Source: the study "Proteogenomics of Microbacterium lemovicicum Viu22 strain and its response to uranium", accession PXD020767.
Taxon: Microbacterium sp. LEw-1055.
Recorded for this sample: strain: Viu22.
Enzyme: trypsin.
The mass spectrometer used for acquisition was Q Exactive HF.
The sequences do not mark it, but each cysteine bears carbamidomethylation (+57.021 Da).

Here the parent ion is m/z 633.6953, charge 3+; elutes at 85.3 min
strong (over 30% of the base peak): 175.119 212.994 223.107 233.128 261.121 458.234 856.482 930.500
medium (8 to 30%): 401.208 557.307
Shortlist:
* RTGLVVTELPYLVGPER, probability 90%
PTMs: none | Molecular formula: C86H143N23O25 | Calculated monoisotopic mass: 1898.0625 Da | Matched intensity: 80% | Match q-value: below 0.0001 | Observed mass: 1898.064 Da
Identified fragments:
ion	m/z
y1	175.12
int. PY-CO	233.13
int. PY	261.12
y3	401.21
y4	458.23
y5	557.31
b8	856.48
y8	930.50